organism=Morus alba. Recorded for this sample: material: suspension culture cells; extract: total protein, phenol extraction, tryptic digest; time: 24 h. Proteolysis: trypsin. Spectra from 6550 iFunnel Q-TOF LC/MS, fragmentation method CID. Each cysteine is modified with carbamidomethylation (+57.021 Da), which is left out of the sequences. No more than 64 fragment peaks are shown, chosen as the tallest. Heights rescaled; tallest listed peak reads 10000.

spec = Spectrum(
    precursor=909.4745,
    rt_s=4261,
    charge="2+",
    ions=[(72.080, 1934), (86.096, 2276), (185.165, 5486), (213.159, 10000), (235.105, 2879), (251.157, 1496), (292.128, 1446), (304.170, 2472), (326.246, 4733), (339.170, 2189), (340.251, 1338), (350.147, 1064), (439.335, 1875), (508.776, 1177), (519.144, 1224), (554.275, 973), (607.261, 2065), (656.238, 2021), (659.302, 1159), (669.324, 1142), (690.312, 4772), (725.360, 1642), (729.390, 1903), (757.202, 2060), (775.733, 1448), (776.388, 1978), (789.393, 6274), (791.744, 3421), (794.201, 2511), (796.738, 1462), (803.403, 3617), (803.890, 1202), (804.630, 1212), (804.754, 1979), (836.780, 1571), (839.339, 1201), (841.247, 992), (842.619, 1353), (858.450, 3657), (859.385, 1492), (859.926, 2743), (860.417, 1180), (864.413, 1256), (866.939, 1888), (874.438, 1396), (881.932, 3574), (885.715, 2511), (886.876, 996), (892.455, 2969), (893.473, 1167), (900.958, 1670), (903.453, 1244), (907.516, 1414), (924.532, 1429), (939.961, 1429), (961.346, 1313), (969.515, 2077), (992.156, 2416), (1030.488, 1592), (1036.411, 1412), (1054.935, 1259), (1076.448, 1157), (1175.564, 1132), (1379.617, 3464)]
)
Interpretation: IVIIPDHYIFTSDER, probability 90%
Chemical formula: C84H128N20O25
Monoisotopic mass: 1816.9359 Da
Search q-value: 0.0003
Precursor neutral mass: 1816.934 Da
Residues whose order the peaks leave open: I1-V2, P5-H7, Y8-F10, T11-R15
Explained peaks: 72.080 V immonium; 86.096 L/I immonium; 185.165 a2; 213.159 b2; 326.246 b3; 350.147 int PDH; 439.335 b4; 607.261 y5; 690.312 y11^2+; 803.403 y13^2+; 900.958 precursor-17^2+; 1030.488 y8; 1379.617 y11